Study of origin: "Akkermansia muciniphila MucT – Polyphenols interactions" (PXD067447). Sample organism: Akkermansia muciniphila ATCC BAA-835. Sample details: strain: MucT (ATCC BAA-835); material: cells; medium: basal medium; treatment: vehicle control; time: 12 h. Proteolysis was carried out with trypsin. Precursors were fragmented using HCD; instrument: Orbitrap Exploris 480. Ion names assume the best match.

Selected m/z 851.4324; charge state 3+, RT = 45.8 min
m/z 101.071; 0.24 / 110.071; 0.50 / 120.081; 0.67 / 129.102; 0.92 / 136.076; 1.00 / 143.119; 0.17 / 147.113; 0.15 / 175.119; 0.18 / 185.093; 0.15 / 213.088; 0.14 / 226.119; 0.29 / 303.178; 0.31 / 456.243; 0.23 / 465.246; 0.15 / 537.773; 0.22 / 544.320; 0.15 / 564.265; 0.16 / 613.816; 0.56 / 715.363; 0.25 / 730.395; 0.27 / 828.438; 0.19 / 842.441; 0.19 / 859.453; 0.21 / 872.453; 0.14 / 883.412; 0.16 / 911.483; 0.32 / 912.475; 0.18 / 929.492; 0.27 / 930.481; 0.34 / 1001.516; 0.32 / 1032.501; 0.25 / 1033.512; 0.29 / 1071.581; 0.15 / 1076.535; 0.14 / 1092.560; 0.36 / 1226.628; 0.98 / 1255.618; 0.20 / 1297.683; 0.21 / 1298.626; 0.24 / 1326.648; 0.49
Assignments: 175.119 = y1 +R | 303.178 = y2 +Q | 544.320 = y4 +LQ | 730.395 = y5 +W | 859.453 = y6 +E | 930.481 = y7 +A | 1001.516 = y8 +A | 1226.628 = y10 +PQ | 613.816 = y10++ | 1297.683 = y11 +A | 715.363 = b7 | 828.438 = b8 +L | 929.492 = b9 +T | 465.246 = b9++ | 1092.560 = b10 +Y | 1255.618 = b11 +Y | 1326.648 = b12 +A | 911.483 = b9-H2O | 912.475 = b9-NH3 | 456.243 = b9-H2O++ | 537.773 = b10-H2O++ | 226.119 = PQ internal | 101.071 = imm Q | 136.076 = imm Y
Ranked matches:
1. RAGADMILTYYAPQAAEWLQQR | 0.99
Modified residues: none
Formula: C114H174N32O33S
Matched intensity: 64%
Bond coverage: 13 of 21
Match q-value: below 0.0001
Taxon: Akkermansia muciniphila
Neutral mass: 2551.275 Da
Order not fixed by the main ion series: R1-I7, P13-Q14, L19-Q20